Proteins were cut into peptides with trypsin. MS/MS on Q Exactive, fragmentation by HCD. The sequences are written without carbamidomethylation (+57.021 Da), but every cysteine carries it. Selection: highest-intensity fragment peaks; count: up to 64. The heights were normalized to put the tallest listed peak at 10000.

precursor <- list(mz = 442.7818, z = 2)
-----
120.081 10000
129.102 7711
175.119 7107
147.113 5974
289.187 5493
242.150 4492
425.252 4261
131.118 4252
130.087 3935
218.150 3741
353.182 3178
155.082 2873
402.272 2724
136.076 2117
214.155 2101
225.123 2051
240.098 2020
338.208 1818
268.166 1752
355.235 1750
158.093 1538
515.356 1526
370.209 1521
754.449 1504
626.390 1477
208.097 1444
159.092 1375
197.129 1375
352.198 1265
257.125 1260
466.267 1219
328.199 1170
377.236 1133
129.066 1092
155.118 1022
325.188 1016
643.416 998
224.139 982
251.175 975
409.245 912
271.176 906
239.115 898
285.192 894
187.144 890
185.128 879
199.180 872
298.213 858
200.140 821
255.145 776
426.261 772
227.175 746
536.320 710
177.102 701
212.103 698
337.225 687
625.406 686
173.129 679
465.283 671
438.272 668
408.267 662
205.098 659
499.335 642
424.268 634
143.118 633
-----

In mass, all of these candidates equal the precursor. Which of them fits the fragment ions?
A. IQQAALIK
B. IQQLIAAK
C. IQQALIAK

Choose B, IQQLIAAK. b and y ions that find a matching peak: 5 for A, 8 for B and 6 for C.

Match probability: 99%
Peak assignments:
129.102,y(1)-H2O
130.087,y(1)-NH3
147.113,y(1)
200.140,y(2)-H2O
214.155,a(2)
218.150,y(2)
224.139,b(2)-H2O
225.123,b(2)-NH3
242.150,b(2)
271.176,y(3)-H2O
289.187,y(3)
298.213,int. LIA
352.198,b(3)-H2O
353.182,b(3)-NH3
355.235,int. QLI
370.209,b(3)
402.272,y(4)
465.283,b(4)-H2O
466.267,b(4)-NH3
515.356,y(5)
626.390,y(6)-NH3
643.416,y(6)
754.449,y(7)-NH3